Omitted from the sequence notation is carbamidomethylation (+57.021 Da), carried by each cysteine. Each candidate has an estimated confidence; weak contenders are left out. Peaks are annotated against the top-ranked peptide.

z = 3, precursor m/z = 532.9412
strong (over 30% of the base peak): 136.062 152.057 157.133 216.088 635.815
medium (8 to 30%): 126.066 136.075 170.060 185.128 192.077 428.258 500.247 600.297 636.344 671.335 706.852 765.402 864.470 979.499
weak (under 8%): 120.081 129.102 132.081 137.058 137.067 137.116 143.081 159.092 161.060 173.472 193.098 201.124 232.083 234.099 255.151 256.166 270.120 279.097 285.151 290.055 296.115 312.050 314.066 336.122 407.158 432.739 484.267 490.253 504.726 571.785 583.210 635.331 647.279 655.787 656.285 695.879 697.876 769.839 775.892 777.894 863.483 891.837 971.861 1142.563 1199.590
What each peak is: 136.075 (immonium Y), 143.081 (int(AA)), 157.133 (a2), 185.128 (b2), 256.166 (b3), 279.097 (int(YD)), 336.122 (int(GYD)), 407.158 (int(AGYD)), 432.739 (y7^2), 490.253 (y8^2), 500.247 (y4), 571.785 (y9^2), 600.297 (y10^2), 635.815 (y11^2), 671.335 (y12^2), 706.852 (b14^2), 765.402 (y6), 864.470 (y7), 979.499 (y8), 1142.563 (y9), 1199.590 (y10)
Hits:
  ALAAAGYDVEK(+8.01)NNSR(+10.01) 99%
Modifications: a heavy SILAC label on K11 and a heavy SILAC label on R15; Error: -0.3 ppm; Share of listed intensity explained: 42%; Residues the ladder does not order: A1-L2, E10-K11, N12-S14

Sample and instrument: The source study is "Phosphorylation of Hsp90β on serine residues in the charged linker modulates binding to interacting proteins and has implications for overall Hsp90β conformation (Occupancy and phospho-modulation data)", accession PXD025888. Taxonomy: Homo sapiens. Source instrument: Orbitrap Fusion.